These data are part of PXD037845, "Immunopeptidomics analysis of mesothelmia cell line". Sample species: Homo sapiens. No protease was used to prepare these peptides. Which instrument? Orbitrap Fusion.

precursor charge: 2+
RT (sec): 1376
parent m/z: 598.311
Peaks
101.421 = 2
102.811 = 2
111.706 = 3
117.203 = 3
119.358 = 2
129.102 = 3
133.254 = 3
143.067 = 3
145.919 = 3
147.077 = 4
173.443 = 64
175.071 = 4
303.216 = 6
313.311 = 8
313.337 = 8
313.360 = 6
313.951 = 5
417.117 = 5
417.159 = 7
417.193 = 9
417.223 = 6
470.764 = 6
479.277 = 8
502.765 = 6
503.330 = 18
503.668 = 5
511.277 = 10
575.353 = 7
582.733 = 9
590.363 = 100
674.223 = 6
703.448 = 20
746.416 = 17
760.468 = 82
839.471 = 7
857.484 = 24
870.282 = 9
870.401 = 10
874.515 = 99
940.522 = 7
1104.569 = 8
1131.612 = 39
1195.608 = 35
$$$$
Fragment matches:
129.102	y1-H2O
147.077	a2
175.071	b2
303.216	y2
479.277	y9-CH4SO++
502.765	y9-NH3++
503.330	y4
511.277	y9++
590.363	y5
703.448	y6
760.468	y7
857.484	y8-NH3
874.515	y8
1195.608	prec
Putative peptide: SSM[+15.9949]NGLSSLRK
Conf.: firm, 99%
Monoisotopic mass: 1194.6027 Da | Neutral mass: 1194.607 Da | Stretches of unproven order: S8-L9, R10-K11